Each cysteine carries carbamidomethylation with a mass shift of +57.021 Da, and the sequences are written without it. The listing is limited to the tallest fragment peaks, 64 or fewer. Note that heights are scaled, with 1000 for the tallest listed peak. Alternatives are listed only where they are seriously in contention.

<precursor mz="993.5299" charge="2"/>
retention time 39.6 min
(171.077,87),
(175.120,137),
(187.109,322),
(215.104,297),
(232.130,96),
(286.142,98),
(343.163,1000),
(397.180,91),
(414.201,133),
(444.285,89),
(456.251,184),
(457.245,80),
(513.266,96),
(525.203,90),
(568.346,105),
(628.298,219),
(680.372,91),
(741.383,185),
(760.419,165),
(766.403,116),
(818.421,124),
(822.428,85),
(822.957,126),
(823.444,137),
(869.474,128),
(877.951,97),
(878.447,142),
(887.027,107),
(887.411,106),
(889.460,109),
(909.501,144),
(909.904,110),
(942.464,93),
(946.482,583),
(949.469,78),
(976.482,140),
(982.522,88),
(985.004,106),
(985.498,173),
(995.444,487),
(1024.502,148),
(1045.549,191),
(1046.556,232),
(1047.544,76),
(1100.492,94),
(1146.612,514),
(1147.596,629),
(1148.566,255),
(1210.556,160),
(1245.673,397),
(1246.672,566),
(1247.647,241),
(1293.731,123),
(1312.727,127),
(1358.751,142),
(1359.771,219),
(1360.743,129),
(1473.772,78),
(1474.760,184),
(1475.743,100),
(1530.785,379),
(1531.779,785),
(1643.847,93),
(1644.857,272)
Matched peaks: 187.109 -> a2; 215.104 -> b2; 286.142 -> int. IGD; 343.163 -> b3; 414.201 -> int. QIGD; 444.285 -> y4; 456.251 -> b4; 513.266 -> b5; 628.298 -> b6; 741.383 -> b7; 760.419 -> y6; 877.951 -> y16-NH3²⁺; 878.447 -> y16-NH3²⁺+i; 889.460 -> y7; 946.482 -> y8; 985.004 -> parent-NH3²⁺; 985.498 -> parent-NH3²⁺+i; 1045.549 -> y9; 1046.556 -> y9+i; 1146.612 -> y10; 1245.673 -> y11; 1246.672 -> y11+i; 1358.751 -> y12; 1473.772 -> y13; 1530.785 -> y14
Shortlist:
1) DVQIGDIVTVGECRPLSK [0.99]
Formula: C84H144N24O29S
Calculated monoisotopic mass: 1985.0252 Da
Mass error: +10.1 ppm
Share of listed intensity explained: 50%
Bonds covered: 12 of 17
Protein match: Small ribosomal subunit protein uS17 (RPS11, P62280)
Protein positions: 119-136

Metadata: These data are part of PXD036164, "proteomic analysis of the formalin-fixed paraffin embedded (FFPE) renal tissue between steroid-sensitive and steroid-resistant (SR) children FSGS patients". This one is from Homo sapiens. The digest was prepared with trypsin. Mass spectrometer Q Exactive HF, fragmentation HCD.